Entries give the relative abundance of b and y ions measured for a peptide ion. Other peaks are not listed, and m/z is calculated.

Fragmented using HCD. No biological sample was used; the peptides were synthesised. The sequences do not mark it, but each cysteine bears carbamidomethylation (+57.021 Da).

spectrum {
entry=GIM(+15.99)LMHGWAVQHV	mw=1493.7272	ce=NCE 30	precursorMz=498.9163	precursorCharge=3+
│ m/z │ intensity (%) │ Annotation │
│ 118.086 │ 43.97 │ y1 │
│ 171.113 │ 70.17 │ b2 │
│ 255.145 │ 91.02 │ y2 │
│ 318.148 │ 27.10 │ b3 │
│ 383.204 │ 24.08 │ y3 │
│ 467.238 │ 65.33 │ y8²⁺ │
│ 532.758 │ 28.78 │ y9²⁺ │
│ 553.309 │ 28.34 │ y5 │
│ 589.300 │ 31.27 │ y10²⁺ │
│ 662.818 │ 100.00 │ y11²⁺ │
│ 796.410 │ 40.04 │ y7 │
│ 933.469 │ 22.75 │ y8 │
}

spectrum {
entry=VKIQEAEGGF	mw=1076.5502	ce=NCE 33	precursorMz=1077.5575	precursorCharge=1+
│ m/z │ intensity (%) │ Annotation │
│ 228.171 │ 83.11 │ b2 │
│ 280.129 │ 37.08 │ y3 │
│ 341.255 │ 45.85 │ b3 │
│ 409.172 │ 20.90 │ y4 │
│ 469.313 │ 33.76 │ b4 │
│ 598.356 │ 100.00 │ b5 │
│ 669.393 │ 90.92 │ b6 │
│ 737.310 │ 54.74 │ y7 │
│ 798.436 │ 98.88 │ b7 │
│ 850.394 │ 16.44 │ y8 │
│ 855.457 │ 38.57 │ b8 │
│ 912.479 │ 51.56 │ b9 │
│ 978.489 │ 37.74 │ y9 │
}

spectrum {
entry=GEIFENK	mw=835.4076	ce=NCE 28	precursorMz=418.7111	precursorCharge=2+
│ m/z │ intensity (%) │ Annotation │
│ 147.113 │ 39.31 │ y1 │
│ 187.071 │ 57.28 │ b2 │
│ 261.156 │ 41.97 │ y2 │
│ 300.155 │ 6.52 │ b3 │
│ 325.679 │ 11.17 │ y5²⁺ │
│ 390.198 │ 22.23 │ y3 │
│ 390.200 │ 22.23 │ y6²⁺ │
│ 537.267 │ 100.00 │ y4 │
│ 650.351 │ 75.88 │ y5 │
}

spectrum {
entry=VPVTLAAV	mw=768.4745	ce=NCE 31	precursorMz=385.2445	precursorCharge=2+
│ m/z │ intensity (%) │ Annotation │
│ 118.086 │ 100.00 │ y1 │
│ 189.123 │ 27.05 │ y2 │
│ 197.128 │ 30.25 │ b2 │
│ 296.197 │ 10.75 │ b3 │
│ 510.329 │ 14.71 │ b5 │
│ 581.366 │ 16.13 │ b6 │
}

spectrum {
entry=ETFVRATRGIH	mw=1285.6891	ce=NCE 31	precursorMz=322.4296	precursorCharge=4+
│ m/z │ intensity (%) │ Annotation │
│ 156.077 │ 66.16 │ y1 │
│ 269.161 │ 2.24 │ y2 │
│ 270.828 │ 20.24 │ y7³⁺ │
│ 303.851 │ 60.60 │ y8³⁺ │
│ 326.182 │ 2.83 │ y3 │
│ 327.688 │ 5.47 │ y6²⁺ │
│ 352.874 │ 100.00 │ y9³⁺ │
│ 386.556 │ 14.65 │ y10³⁺ │
│ 405.738 │ 2.87 │ y7²⁺ │
│ 455.272 │ 13.93 │ y8²⁺ │
│ 528.807 │ 9.55 │ y9²⁺ │
│ 654.368 │ 5.11 │ y6 │
}

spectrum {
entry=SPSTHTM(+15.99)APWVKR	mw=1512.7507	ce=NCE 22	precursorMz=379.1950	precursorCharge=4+
│ m/z │ intensity (%) │ Annotation │
│ 175.119 │ 2.05 │ y1 │
│ 185.092 │ 19.86 │ b2 │
│ 255.619 │ 1.91 │ b5²⁺ │
│ 303.214 │ 7.77 │ y2 │
│ 335.516 │ 6.04 │ y8³⁺ │
│ 343.211 │ 12.60 │ y5²⁺ │
│ 381.203 │ 17.74 │ y9³⁺ │
│ 402.282 │ 9.07 │ y3 │
│ 414.885 │ 8.13 │ y10³⁺ │
│ 443.896 │ 100.00 │ y11³⁺ │
│ 447.220 │ 2.53 │ b12³⁺ │
│ 452.247 │ 7.16 │ y7²⁺ │
│ 476.247 │ 82.03 │ y12³⁺ │
│ 502.771 │ 13.40 │ y8²⁺ │
│ 571.300 │ 10.58 │ y9²⁺ │
│ 588.362 │ 3.12 │ y4 │
│ 665.340 │ 5.22 │ y11²⁺ │
│ 670.327 │ 3.28 │ b12²⁺ │
│ 685.414 │ 9.00 │ y5 │
}

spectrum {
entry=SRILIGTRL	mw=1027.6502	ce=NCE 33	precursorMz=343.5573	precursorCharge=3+
│ m/z │ intensity (%) │ Annotation │
│ 132.102 │ 14.67 │ y1 │
│ 244.140 │ 47.39 │ b2 │
│ 288.203 │ 6.32 │ y2 │
│ 357.224 │ 40.31 │ b3 │
│ 371.235 │ 3.39 │ b7²⁺ │
│ 389.251 │ 14.09 │ y3 │
│ 446.272 │ 100.00 │ y4 │
│ 470.309 │ 60.60 │ b4 │
│ 471.316 │ 13.27 │ y8²⁺ │
│ 559.356 │ 17.24 │ y5 │
}